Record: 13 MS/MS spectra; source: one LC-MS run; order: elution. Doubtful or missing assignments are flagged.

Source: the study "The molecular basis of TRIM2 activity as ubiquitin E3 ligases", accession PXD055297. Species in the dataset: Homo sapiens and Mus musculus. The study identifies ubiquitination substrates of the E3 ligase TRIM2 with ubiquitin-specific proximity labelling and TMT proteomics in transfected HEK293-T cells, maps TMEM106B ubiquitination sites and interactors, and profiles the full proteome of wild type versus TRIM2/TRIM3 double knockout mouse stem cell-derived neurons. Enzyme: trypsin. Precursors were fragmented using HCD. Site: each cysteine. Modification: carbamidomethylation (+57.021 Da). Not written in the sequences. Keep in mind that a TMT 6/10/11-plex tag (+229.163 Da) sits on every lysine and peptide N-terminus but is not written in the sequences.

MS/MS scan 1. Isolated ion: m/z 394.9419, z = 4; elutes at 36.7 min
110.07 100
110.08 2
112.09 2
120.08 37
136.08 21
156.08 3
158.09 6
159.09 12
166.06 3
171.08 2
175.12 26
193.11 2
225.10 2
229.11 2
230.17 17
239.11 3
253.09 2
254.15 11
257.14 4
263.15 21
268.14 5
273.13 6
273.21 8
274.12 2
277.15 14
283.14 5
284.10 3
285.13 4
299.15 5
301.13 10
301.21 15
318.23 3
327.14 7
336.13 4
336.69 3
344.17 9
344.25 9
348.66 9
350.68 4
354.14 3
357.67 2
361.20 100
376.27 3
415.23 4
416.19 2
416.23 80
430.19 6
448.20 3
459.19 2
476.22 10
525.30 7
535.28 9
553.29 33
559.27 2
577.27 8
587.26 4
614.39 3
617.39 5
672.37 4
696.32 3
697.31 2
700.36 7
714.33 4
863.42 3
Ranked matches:
#1 ADHFYHTDWR [secure]
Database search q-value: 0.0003
Residues the ladder does not order: none
Interpreted peaks:
imm. H: 110.07
y(2): 361.20
b(2): 416.23
imm. F: 120.08
b(3): 553.29
y(1): 175.12
imm. Y: 136.08
cleaved tag: 230.17
b(1): 301.21
b(3)++: 277.15
imm. W: 159.09
int YH: 301.13
y(3): 476.22
y(2)-NH3: 344.17
y(5)-H2O++: 348.66
b(3)-H2O: 535.28
y(4): 577.27
a(1): 273.21
b(4): 700.36
a(3): 525.30
int YH-CO: 273.13
y(1)-NH3: 158.09
b(3)-H2O++: 268.14
a(4): 672.37
int HTD-H2O: 336.13
b(4)++: 350.68
int HF: 285.13
int HF-CO: 257.14
y(5): 714.33
y(5)-H2O: 696.32
b(5): 863.42
int HT: 239.11
int HFY: 448.20
int HTD: 354.14
int DH: 253.09
y(5)++: 357.67
int DH-CO: 225.10
imm. R-NH3: 112.09
y(4)-H2O: 559.27
y(3)-NH3: 459.19

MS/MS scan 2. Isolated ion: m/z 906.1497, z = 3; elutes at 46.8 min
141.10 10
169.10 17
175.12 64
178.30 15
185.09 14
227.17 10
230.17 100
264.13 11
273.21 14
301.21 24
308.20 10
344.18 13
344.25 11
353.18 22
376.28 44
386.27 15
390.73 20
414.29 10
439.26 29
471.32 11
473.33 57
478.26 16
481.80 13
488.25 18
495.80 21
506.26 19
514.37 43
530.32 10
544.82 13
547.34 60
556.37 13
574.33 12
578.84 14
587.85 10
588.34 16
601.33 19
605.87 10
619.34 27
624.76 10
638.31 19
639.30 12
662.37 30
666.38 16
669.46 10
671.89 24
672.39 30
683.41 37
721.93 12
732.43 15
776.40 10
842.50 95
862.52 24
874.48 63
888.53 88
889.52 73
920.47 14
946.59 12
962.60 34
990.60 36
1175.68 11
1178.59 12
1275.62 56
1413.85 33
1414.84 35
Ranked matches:
#1 RPAEPPLPSPAVPGGGSGSNN[+0.9840]GNK [secure]
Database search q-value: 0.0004
Residues the ladder does not order: P2-E4, P8-S9, P10-A11, P13-S17, G18-N20, G22-N23
Interpreted peaks:
cleaved tag: 230.17
y(3): 547.34
y(12): 1275.62
y(1): 376.28
b(4): 683.41
b(7): 990.60
a(7): 962.60
b(11)++ isotope: 672.39
y(4): 662.37
b(6)++: 439.26
b(11)++: 671.89
int PSPA: 353.18
b(7)++: 495.80
b(5)++: 390.73
y(12)++: 638.31
b(4)-NH3: 666.38
b(1): 386.27
b(9)-H2O++: 578.84
y(7): 920.47
int PPL: 308.20
y(3)-NH3: 530.32
b(9)++: 587.85

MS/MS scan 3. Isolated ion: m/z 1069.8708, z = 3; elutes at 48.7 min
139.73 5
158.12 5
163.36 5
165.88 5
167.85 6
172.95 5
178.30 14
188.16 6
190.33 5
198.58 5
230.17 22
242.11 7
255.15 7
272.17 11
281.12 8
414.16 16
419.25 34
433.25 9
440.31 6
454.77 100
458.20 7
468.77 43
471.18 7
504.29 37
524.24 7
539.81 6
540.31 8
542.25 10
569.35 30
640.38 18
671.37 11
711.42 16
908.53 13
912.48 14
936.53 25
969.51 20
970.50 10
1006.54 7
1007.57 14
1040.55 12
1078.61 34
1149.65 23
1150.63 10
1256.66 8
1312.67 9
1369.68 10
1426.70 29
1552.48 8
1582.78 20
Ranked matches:
#1 PIEAAM[+15.9949]AAAAAPGSGNGVGGGGGTAGPGSGAGTLPR [favoured]
#2 PIEAAMAAAAAP[+15.9949]GSGNGVGGGGGTAGPGSGAGTLPR [outside chance]
Same sequence; the site is what is uncertain.
Interpreted peaks, taking the likeliest candidate:
b(10)-CH4SO: 1078.61
b(3): 569.35
y(18): 1426.70
b(8)-CH4SO: 936.53
b(11)-CH4SO: 1149.65
cleaved tag: 230.17
y(11): 969.51
y(20): 1582.78
b(4): 640.38
b(5): 711.42
b(9)-CH4SO: 1007.57
y(10): 912.48
y(12): 1040.55
y(2): 272.17
y(7): 671.37
y(17): 1369.68
y(16): 1312.67
y(2)-NH3: 255.15
int PGS: 242.11
b(2): 440.31

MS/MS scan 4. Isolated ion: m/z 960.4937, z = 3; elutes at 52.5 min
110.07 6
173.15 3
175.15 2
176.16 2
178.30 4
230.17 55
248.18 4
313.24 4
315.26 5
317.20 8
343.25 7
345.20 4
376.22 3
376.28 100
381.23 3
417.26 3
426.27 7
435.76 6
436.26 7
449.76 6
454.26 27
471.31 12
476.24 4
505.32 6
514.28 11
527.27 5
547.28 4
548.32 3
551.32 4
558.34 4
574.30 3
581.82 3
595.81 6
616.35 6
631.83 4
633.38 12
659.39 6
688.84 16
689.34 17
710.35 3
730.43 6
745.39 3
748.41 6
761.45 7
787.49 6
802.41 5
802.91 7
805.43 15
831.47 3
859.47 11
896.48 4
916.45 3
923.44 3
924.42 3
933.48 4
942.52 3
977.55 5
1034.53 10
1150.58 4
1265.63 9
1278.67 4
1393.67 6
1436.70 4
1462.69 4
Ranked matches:
#1 SHPPLHEYADLNQLTQGDQEK selected as M+1 [probable]
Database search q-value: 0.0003
Residues the ladder does not order: P4-L5, A9-D10, Q13-L14
Interpreted peaks:
y(1): 376.28
cleaved tag: 230.17
b(2): 454.26
b(10)++ isotope: 689.34
b(10)++: 688.84
y(5): 805.43
y(3): 633.38
b(7)++: 514.28
y(7): 1034.53
b(1): 317.20
b(5): 761.45
a(2): 426.27
b(12)++ isotope: 802.91
b(6)++: 449.76
imm. H: 110.07
y(2): 505.32
y(3)-NH3: 616.35
b(8)++: 595.81
y(4): 748.41
b(12)++: 802.41
y(6): 933.48
b(3): 551.32
b(5)++: 381.23
y(6)-NH3: 916.45
b(11)++: 745.39
int PPLHE: 574.30

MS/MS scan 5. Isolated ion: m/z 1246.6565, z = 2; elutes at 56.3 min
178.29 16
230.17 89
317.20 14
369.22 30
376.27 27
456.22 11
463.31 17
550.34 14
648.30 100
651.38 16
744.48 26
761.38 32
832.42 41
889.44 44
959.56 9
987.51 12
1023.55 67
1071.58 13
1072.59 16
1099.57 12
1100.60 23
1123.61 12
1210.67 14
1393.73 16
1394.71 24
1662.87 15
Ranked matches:
#1 SSEDLAGPLPSSVPSSTTSSK [secure]
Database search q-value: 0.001
Taxon: Mus musculus
Residues the ladder does not order: S2-D4, P8-L9, P10-V13, P14-T17
Interpreted peaks:
b(4): 648.30
cleaved tag: 230.17
y(8): 1023.55
b(7): 889.44
b(6): 832.42
b(5): 761.38
y(1): 376.27
y(2): 463.31
y(4): 651.38
y(12): 1393.73
a(9) isotope: 1072.59
y(3): 550.34
b(1): 317.20
a(9): 1071.58
b(9): 1099.57

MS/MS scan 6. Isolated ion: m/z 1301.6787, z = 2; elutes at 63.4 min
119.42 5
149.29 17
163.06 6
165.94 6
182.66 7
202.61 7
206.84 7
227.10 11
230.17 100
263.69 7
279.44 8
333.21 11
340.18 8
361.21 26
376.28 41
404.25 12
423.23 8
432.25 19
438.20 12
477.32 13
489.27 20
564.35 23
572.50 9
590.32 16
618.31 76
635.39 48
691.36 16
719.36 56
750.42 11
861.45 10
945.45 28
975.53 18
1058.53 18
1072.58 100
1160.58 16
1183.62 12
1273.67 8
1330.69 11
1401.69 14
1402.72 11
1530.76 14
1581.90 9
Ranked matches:
#1 MAGETPELTLEQPPQDASTK selected as M+1 [secure]
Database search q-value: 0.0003
Residues the ladder does not order: P6-E7, T9-Q12, P14-Q15
Interpreted peaks:
y(8): 1072.58
cleaved tag: 230.17
b(4): 618.31
b(5): 719.36
y(4): 635.39
y(1): 376.28
b(7): 945.45
b(1): 361.21
y(3): 564.35
b(3): 489.27
b(2): 432.25
y(7): 975.53
b(8): 1058.53
a(4): 590.32
a(5): 691.36
y(2): 477.32
int PPQD: 438.20
y(9)-NH3: 1183.62
a(2): 404.25
y(5): 750.42
int PE: 227.10
a(1): 333.21
y(6)-NH3: 861.45
int PEL: 340.18

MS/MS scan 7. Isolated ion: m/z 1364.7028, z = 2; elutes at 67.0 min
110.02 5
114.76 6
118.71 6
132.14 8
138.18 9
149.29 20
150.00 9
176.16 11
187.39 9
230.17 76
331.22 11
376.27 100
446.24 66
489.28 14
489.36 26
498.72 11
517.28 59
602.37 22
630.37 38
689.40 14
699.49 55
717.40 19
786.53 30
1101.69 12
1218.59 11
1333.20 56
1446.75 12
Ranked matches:
#1 TDAISM[+15.9949]TSDDSVTGSEVSPLIK selected as M+1 [probable]
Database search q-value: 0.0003
Taxon: Mus musculus
Residues the ladder does not order: S5-V17, P19-L20
Interpreted peaks:
y(1): 376.27
cleaved tag: 230.17
b(2): 446.24
b(3): 517.28
y(4): 699.49
b(4): 630.37
y(5): 786.53
y(2): 489.36
a(4): 602.37
a(3): 489.28
b(1): 331.22

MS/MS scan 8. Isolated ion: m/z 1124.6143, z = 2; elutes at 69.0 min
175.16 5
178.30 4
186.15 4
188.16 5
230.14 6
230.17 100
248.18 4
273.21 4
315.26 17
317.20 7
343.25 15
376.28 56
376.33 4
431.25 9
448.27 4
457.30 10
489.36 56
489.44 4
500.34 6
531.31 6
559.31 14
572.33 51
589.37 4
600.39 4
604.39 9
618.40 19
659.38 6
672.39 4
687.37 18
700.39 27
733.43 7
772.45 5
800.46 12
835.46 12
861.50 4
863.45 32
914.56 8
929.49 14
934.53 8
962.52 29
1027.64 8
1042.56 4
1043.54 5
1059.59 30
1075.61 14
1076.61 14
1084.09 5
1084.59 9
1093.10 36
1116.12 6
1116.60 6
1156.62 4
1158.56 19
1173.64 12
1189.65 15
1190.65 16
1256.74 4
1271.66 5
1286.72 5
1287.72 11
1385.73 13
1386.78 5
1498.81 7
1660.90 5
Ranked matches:
#1 SNQQLEQDLNLMDIK selected as M+1 [uncertain]
#2 SNQQLEQDLNIMDIK selected as M+1 [uncertain]
I/L variants: identical fragment masses.
Interpreted peaks, taking the likeliest candidate:
cleaved tag: 230.17
y(2): 489.36
y(1): 376.28
b(6): 929.49
b(3): 559.31
y(8)-NH3: 1173.64
y(3): 604.39
b(2): 431.25
b(1): 317.20
a(3): 531.31

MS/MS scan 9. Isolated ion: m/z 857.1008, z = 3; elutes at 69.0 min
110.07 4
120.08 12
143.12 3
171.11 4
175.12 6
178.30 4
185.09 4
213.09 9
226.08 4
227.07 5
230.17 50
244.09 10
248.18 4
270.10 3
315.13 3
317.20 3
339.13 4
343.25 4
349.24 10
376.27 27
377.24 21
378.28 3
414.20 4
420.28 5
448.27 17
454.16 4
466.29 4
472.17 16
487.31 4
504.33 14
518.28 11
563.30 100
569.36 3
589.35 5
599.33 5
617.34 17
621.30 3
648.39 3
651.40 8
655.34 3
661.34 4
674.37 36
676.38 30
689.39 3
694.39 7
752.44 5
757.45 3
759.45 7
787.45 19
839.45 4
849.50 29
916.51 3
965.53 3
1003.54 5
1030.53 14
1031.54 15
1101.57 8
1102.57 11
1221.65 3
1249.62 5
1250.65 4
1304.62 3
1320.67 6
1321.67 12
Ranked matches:
#1 SNSVGIQDAFPDGSDPTFQK selected as M+1 [favoured]
Interpreted peaks:
cleaved tag: 230.17
b(5): 674.37
y(5): 849.50
y(1): 376.27
b(6): 787.45
b(4): 617.34
int PDGSD: 472.17
b(8) isotope: 1031.54
y(2): 504.33
b(8): 1030.53
y(10) isotope: 1321.67
imm. F: 120.08
b(3): 518.28
b(9) isotope: 1102.57
b(9): 1101.57
y(3): 651.40
a(6): 759.45
y(10): 1320.67
y(4): 752.44
a(4): 589.35
b(4)-H2O: 599.33
int GIQD: 414.20
y(2)-NH3: 487.31
b(1): 317.20
int QDA: 315.13

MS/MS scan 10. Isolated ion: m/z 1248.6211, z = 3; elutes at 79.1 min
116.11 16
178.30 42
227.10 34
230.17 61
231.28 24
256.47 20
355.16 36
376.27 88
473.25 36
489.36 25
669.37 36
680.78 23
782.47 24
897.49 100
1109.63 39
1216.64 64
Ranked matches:
#1 ENPVLDIVSN[+0.9840]PEQSAVEQGDSNSSFNEHLK selected as M+1 [outside chance]
#2 ENPVLDIVSNPEQSAVEQGDSNSSFN[+0.9840]EHLK selected as M+1 [outside chance]
#3 ENPVLDIVSNPEQSAVEQGDSN[+0.9840]SSFNEHLK selected as M+1 [outside chance]
#4 ENPVLDIVSNPEQSAVEQGDSNSSFNEHLK selected as M+2 [outside chance]
The 1 Da shift has two readings: isotope or deamidation.
Interpreted peaks, taking the likeliest candidate:
b(6): 897.49
y(1): 376.27
cleaved tag: 230.17
b(8): 1109.63
int PEQ: 355.16
b(4): 669.37
b(2): 473.25
int PE: 227.10
y(2): 489.36
b(5): 782.47

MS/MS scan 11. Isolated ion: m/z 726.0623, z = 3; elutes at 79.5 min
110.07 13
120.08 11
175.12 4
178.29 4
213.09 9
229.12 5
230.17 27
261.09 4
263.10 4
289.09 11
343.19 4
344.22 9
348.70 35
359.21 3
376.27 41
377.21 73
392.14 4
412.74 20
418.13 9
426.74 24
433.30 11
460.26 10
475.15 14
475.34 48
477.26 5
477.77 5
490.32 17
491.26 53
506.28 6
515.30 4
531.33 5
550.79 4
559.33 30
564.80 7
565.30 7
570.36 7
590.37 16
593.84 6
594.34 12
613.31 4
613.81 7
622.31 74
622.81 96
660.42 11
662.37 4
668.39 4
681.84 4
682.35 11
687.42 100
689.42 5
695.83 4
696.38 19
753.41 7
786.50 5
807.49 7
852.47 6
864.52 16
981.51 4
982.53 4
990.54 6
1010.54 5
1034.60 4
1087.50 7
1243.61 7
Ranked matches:
#1 ETVHGVEFDFVPDVK [secure]
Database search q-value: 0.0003
Taxon: Mus musculus
Residues the ladder does not order: F10-V11
Interpreted peaks:
y(4): 687.42
b(9)++ isotope: 622.81
b(9)++: 622.31
b(5)++: 377.21
b(7)++: 491.26
y(2): 475.34
y(1): 376.27
b(4)++: 348.70
b(3): 559.33
cleaved tag: 230.17
b(6)++: 426.74
y(3): 590.37
imm. H: 110.07
imm. F: 120.08
b(2): 460.26
y(4)++: 344.22
int PD: 213.09
b(9): 1243.61
b(8)++ isotope: 565.30
b(5): 753.41
b(8)++: 564.80
b(6): 852.47
int VE: 229.12
a(3): 531.33
int FD: 263.10
b(7) isotope: 982.53
b(9)-H2O++: 613.31
int EFD: 392.14
b(7): 981.51
b(1): 359.21

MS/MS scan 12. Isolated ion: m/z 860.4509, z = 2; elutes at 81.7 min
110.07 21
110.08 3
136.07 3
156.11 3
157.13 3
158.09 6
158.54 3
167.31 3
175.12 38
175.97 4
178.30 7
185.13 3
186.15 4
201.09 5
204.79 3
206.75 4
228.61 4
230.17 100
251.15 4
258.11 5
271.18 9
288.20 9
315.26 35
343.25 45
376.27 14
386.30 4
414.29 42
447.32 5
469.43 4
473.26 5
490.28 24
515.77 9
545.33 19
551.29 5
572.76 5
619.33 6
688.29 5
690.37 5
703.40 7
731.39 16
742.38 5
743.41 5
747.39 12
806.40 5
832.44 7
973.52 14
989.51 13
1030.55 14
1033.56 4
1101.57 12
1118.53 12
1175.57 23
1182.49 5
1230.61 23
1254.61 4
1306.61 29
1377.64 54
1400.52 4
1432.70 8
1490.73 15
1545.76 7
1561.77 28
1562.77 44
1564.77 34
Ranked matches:
#1 IAMGEEIGAEMALR [secure]
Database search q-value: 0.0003
Residues the ladder does not order: G4-E5, E6-I7, M11-A12
Interpreted peaks:
cleaved tag: 230.17
y(13): 1377.64
b(1): 343.25
b(2): 414.29
y(1): 175.12
a(1): 315.26
y(12): 1306.61
y(4): 490.28
b(10): 1230.61
y(11): 1175.57
b(3): 545.33
b(5): 731.39
b(7): 973.52
b(8): 1030.55
y(9): 989.51
y(7): 747.39
b(9): 1101.57
y(2)-NH3: 271.18
y(2): 288.20
b(12): 1432.70
a(5): 703.40
y(5): 619.33
y(1)-NH3: 158.09
y(4)-NH3: 473.26
int AE: 201.09
y(6): 690.37
int GAE: 258.11
a(2): 386.30
int AL-CO: 157.13
int AL: 185.13

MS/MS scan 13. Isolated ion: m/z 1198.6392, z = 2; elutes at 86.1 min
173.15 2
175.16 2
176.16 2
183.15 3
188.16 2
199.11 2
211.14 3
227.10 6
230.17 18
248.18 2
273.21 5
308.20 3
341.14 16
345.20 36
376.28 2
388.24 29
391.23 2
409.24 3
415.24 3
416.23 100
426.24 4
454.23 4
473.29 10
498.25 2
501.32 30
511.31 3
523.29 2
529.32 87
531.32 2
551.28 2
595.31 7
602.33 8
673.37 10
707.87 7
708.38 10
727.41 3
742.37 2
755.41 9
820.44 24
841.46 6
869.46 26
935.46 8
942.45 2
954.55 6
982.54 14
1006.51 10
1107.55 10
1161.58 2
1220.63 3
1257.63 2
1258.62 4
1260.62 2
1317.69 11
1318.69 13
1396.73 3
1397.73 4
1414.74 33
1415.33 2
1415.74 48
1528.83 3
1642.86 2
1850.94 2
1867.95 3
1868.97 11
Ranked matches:
#1 DAIPENLPPLTADFAED[-18.0106]K [probable]
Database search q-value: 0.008
Taxon: Bos taurus
Residues the ladder does not order: P4-E5
Interpreted peaks:
b(2): 416.23
b(3): 529.32
y(11) isotope: 1415.74
b(1): 345.20
y(11): 1414.74
a(3): 501.32
a(2): 388.24
b(6): 869.46
y(5): 820.44
cleaved tag: 230.17
int PEN: 341.14
b(7): 982.54
y(10) isotope: 1318.69
y(10): 1317.69
y(7): 1006.51
y(2): 473.29
y(11)++ isotope: 708.38
y(8): 1107.55
y(4): 673.37
b(5): 755.41
y(3): 602.33
y(6): 935.46
int PPLTAD: 595.31
y(11)++: 707.87
a(6): 841.46
int PE: 227.10
a(7): 954.55
int IPEN: 454.23
y(11)-H2O isotope: 1397.73
a(5): 727.41
int PPLT: 409.24
y(9): 1220.63
y(11)-H2O: 1396.73
y(15): 1867.95
int IP: 211.14
int LPP: 308.20
b(3)-H2O: 511.31
int IP-CO: 183.15
int PENLP: 551.28
y(1): 376.28
y(15)-NH3: 1850.94
int PE-CO: 199.11
int PLTAD: 498.25